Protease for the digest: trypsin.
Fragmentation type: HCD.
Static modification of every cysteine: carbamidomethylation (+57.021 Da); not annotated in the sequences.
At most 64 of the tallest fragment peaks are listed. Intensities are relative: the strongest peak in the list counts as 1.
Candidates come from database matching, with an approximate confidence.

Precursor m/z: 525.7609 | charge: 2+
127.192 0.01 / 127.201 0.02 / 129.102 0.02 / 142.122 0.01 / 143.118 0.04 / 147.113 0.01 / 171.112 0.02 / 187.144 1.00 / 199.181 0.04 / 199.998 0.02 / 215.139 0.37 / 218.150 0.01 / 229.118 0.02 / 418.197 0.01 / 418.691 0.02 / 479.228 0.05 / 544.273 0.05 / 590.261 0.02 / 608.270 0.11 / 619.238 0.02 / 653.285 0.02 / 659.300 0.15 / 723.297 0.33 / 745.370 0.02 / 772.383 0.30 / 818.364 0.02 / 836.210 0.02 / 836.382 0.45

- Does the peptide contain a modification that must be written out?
  Yep: oxidation on M7.

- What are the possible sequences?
  TLIDENM(+15.99)AK
Estimated confidence: 99%
Alternatives: none

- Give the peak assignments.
  147.11 = y1, 218.15 = y2, 479.23 = y4, 608.27 = y5, 723.30 = y6, 836.38 = y7, 418.69 = y7(2+), 215.14 = b2, 129.10 = y1-H2O, 544.27 = y5-CH4SO, 590.26 = y5-H2O, 659.30 = y6-CH4SO, 772.38 = y7-CH4SO, 818.36 = y7-H2O, 187.14 = a2, 229.12 = internal ID